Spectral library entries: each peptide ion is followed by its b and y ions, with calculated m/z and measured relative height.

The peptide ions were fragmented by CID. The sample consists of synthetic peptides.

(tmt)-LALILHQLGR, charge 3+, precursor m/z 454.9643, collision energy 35
```
305.675	10000 = y5 2+,
473.283	9902 = y4,
640.460	9502 = b4,
610.342	9399 = y5,
753.544	7998 = b5,
509.834	6001 = b7 2+,
527.375	5498 = b3,
345.224	4500 = y3,
362.217	3701 = y6 2+,
723.426	1899 = y6,
566.376	1300 = b8 2+,
232.140	800 = y2,
418.759	800 = y7 2+,
414.291	700 = b2,
510.819	500 = y9 2+,
594.887	500 = b9 2+,
175.119	400 = y1,
475.301	300 = y8 2+,
343.254	200 = b1,
890.602	200 = b6
```

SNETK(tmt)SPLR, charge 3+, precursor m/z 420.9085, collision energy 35
```
530.322	10000 = y7 2+,
465.800	7402 = y6 2+,
472.288	6499 = y4,
395.219	4099 = b5 2+,
385.256	3201 = y3,
202.082	2000 = b2,
331.125	1200 = b3,
438.735	1000 = b6 2+,
175.119	500 = y1,
587.343	400 = y8 2+,
432.173	300 = b4,
543.803	300 = b8 2+,
193.132	200 = y3 2+,
288.203	200 = y2,
236.648	100 = y4 2+
```

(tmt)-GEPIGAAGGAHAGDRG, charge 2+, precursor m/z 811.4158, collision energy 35
```
1206.597	10000 = y14,
416.234	5601 = b2,
996.461	3501 = y12,
1390.691	2400 = b14,
1010.547	2000 = b10,
626.371	1899 = b4,
754.430	1899 = b6,
695.849	1801 = b14 2+,
683.322	1700 = y7,
773.900	1700 = b15 2+,
868.402	1600 = y10,
939.439	1600 = y11,
797.365	1500 = y9,
574.307	1200 = b11 2+,
609.825	900 = b12 2+,
612.285	900 = y6,
825.467	900 = b7,
1147.606	900 = b11,
287.192	800 = b1,
513.287	800 = b3,
740.343	800 = y8,
475.226	600 = y5,
603.802	600 = y14 2+,
882.488	600 = b8,
1109.545	500 = y13,
232.140	400 = y2,
638.336	400 = b13 2+,
1218.643	400 = b12,
1335.640	400 = y15,
404.189	300 = y4,
498.734	200 = y12 2+,
1275.664	200 = b13
```

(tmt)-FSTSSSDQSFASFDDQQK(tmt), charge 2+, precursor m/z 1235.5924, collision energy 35
```
941.441	10000 = b7,
632.393	4500 = y3,
747.420	3999 = y4,
1096.547	3501 = y7,
1838.792	3501 = b15,
1529.743	3000 = y11,
1167.584	2900 = y8,
1723.765	2900 = b14,
1374.637	2500 = b11,
1069.500	2000 = b8,
1156.532	1700 = b9,
1401.685	1700 = y10,
1303.600	1600 = b10,
862.447	1500 = y5,
1009.515	1500 = y6,
1314.653	1500 = y9,
739.382	900 = b5,
652.350	800 = b4,
1461.670	800 = b12,
376.276	700 = y1,
565.318	700 = b3,
826.414	600 = b6,
1644.770	600 = y12,
1731.802	600 = y13,
464.271	500 = b2,
504.334	500 = y2,
1818.834	500 = y14,
1905.866	500 = y15,
377.239	400 = b1,
1608.738	400 = b13,
1966.850	300 = b16
```

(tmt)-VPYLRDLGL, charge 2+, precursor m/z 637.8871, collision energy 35
```
946.536	10000 = y8,
329.239	3601 = b1,
487.287	2300 = b6 2+,
572.340	700 = b8 2+,
589.355	600 = b3,
702.439	600 = b4,
429.774	500 = b5 2+,
573.336	500 = y5,
543.829	400 = b7 2+,
302.207	200 = y3,
686.420	200 = y6,
849.483	100 = y7
```

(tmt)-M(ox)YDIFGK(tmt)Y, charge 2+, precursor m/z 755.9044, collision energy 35
```
856.513	10000 = y5,
655.296	4285 = b3,
665.367	2856 = b7 2+,
596.361	1428 = y3,
743.429	1428 = y4,
1134.603	1428 = y7
```

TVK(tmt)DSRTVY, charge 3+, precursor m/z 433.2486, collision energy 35
```
549.311	10000 = y7 2+,
558.381	4905 = b3,
201.123	2075 = b2,
182.081	1887 = y1,
279.694	1887 = b3 2+,
337.208	1132 = b4 2+,
740.357	944 = y6,
625.330	755 = y5,
380.724	566 = b5 2+,
458.774	378 = b6 2+,
509.298	378 = b7 2+,
538.298	378 = y4,
281.150	189 = y2,
313.169	189 = y5 2+
```

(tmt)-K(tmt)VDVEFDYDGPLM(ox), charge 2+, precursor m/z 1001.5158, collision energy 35
```
785.414	10000 = b9 2+,
918.993	6499 = b12 2+,
646.369	5000 = b7 2+,
1291.730	3999 = b7,
1569.820	3999 = b9,
813.924	3899 = b10 2+,
801.523	3401 = b3,
862.451	2700 = b11 2+,
433.212	1899 = y4,
1626.842	1500 = b10,
1029.635	1400 = b5,
1454.793	1400 = b8,
711.302	1200 = y6,
727.900	1000 = b8 2+,
900.592	1000 = b4,
1176.703	1000 = b6,
973.397	800 = y8,
376.190	700 = y3,
587.428	700 = b1,
588.855	500 = b6 2+,
686.497	500 = b2,
1201.508	500 = y10,
548.238	400 = y5,
826.329	300 = y7,
1102.440	100 = y9,
1415.604	100 = y12,
1836.978	100 = b12
```

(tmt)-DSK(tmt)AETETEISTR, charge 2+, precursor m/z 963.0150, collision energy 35
```
790.920	10000 = y12 2+,
936.463	1500 = y8,
781.919	1100 = b10 2+,
476.283	800 = y4,
706.373	800 = y6,
989.567	800 = b5,
1136.543	800 = y10,
1219.657	800 = b7,
1449.747	800 = b9,
725.377	700 = b9 2+,
1580.833	700 = y12,
860.524	600 = b4,
875.959	500 = b12 2+,
345.197	400 = b1,
789.487	400 = b3,
1065.506	400 = y9,
1562.831	400 = b10,
363.199	200 = y3,
660.856	200 = b8 2+,
747.404	200 = y11 2+,
825.435	200 = b11 2+,
835.416	200 = y7,
1320.705	200 = b8,
1493.801	200 = y11,
1750.911	200 = b12,
610.332	100 = b7 2+,
1649.863	100 = b11
```

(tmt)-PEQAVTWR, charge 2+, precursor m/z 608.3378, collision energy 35
```
754.430	10000 = b5,
855.477	8301 = b6,
456.266	7100 = b2,
760.410	6602 = y6,
655.361	5098 = b4,
1041.557	3201 = b7,
584.324	2500 = b3,
445.230	2300 = y7 2+,
632.352	1801 = y5,
462.246	1500 = y3,
361.198	1400 = y2,
561.314	1300 = y4,
889.453	1100 = y7,
175.119	1000 = y1,
327.223	1000 = b1
```

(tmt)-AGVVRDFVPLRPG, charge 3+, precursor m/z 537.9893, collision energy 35
```
712.467	10000 = b5,
414.250	9444 = b6 2+,
642.387	8332 = b10 2+,
785.467	5553 = y7,
356.737	4166 = b5 2+,
457.297	4166 = b3,
556.366	3610 = b4,
487.785	3332 = b7 2+,
585.845	2776 = b9 2+,
656.380	2776 = y12 2+,
900.494	2500 = y8,
627.870	2222 = y11 2+,
638.398	2222 = y6,
720.438	1666 = b11 2+,
173.092	1388 = y2,
270.169	1388 = y5 2+,
358.229	1111 = b2,
442.277	833 = y4,
1073.630	833 = b8,
301.207	556 = b1,
329.193	556 = y3,
578.335	556 = y10 2+,
1056.595	556 = y9,
974.562	278 = b7
```